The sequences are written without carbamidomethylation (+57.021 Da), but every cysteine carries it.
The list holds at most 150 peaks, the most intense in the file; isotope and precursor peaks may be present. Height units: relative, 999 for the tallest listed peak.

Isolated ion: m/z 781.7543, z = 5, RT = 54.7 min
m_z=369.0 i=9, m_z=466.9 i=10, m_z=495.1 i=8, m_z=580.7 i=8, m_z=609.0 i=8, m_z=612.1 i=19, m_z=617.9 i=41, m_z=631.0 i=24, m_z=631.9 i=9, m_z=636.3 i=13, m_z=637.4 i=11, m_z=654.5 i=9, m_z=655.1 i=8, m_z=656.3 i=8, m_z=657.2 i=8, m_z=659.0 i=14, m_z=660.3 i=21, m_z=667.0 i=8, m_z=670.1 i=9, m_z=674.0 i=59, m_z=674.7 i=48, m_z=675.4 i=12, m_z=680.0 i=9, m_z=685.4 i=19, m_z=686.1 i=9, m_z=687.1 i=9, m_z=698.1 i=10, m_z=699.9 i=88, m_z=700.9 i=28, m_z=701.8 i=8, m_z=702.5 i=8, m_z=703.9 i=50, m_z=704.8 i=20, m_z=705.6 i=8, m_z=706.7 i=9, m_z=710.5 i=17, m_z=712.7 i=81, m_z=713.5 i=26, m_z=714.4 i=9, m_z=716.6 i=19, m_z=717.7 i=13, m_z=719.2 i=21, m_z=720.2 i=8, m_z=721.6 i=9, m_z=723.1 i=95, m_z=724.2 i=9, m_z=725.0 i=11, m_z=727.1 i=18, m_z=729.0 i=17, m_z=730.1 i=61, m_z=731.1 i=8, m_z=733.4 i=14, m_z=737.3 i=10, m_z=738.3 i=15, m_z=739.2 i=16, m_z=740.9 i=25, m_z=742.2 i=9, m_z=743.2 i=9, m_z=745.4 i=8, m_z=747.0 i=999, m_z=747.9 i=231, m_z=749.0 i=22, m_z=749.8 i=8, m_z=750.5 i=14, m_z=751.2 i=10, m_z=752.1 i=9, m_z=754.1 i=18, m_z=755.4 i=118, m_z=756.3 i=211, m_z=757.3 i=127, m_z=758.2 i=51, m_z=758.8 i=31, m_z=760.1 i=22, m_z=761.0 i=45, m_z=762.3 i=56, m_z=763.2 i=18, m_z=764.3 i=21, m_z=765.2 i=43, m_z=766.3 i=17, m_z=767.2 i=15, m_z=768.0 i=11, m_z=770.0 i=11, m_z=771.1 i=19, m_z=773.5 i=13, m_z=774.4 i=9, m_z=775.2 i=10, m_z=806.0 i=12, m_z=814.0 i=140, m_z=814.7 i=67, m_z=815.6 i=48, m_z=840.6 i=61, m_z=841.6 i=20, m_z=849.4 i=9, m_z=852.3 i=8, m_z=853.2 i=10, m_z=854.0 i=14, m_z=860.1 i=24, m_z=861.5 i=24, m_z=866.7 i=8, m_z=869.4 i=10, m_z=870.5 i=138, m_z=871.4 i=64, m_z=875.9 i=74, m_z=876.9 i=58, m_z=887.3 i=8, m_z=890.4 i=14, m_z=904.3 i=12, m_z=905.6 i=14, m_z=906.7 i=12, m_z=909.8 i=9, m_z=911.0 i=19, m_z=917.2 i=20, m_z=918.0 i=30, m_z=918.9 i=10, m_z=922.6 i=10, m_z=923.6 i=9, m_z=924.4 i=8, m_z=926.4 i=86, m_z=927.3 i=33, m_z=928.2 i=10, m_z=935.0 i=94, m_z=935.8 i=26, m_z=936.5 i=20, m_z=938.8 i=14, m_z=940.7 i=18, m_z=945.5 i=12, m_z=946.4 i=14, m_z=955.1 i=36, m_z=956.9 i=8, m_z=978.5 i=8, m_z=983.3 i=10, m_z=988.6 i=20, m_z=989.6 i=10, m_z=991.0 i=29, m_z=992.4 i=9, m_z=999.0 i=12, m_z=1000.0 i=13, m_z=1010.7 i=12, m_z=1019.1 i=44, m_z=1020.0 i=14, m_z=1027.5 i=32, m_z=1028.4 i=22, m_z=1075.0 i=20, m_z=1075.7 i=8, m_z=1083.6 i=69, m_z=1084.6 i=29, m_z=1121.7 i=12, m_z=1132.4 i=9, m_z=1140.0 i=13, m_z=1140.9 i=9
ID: HEIDSYDDRFQSADATGQELLDGNHEASEEIREK
Estimated probability: 90%
Monoisotopic mass: 3903.7420 Da
Precursor mass error: -1.8 ppm
Backbone bonds with an ion: 7 of 33
Measured neutral mass: 3903.735 Da
Residues the ladder does not order: H1-S12, A13-T16, L21-D22, G23-K34
Ion assignments:
699.9 y12^2+
814.0 y14^2+
935.0 y16^2+
1027.5 y18^2+
747.0 b12^2+
926.4 b16^2+
955.1 b17^2+
1083.6 b19^2+
723.1 b19^3+
870.5 y15^2+ or y24-H2O^3+

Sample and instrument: The sample was digested using trypsin. Acquired with CID fragmentation. The fragment scans are low resolution (about ±0.5 m/z).